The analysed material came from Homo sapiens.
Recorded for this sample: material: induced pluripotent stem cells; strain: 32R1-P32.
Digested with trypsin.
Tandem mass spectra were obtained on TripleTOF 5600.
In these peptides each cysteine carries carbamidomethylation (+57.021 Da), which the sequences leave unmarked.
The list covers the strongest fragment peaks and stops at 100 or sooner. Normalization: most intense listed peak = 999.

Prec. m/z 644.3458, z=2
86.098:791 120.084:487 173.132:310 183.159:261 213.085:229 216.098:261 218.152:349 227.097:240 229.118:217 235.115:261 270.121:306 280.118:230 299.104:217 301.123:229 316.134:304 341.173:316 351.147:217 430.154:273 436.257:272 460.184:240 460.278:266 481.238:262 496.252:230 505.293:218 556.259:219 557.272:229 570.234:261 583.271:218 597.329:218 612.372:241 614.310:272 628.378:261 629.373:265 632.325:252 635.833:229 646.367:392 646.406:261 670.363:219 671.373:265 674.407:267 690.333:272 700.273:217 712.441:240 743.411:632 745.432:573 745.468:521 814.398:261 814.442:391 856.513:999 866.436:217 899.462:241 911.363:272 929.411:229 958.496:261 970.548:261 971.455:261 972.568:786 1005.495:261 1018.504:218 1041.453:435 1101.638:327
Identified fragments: y2 +AK 218.15, y4 +LE 460.28, y6 +TI 674.41, y7 +A 745.43, y9 +NI 972.57, b2 +WE 316.13, precursor-NH3++ 635.83, immonium L/I 86.10
Suggested sequence: WENIATILEAK - high
Modified residues: none | Formula: C59H94N14O18 | Monoisotopic mass: 1286.6871 Da | Mass error: -7.8 ppm | Share of listed intensity explained: 19% | Bonds covered: 5 of 10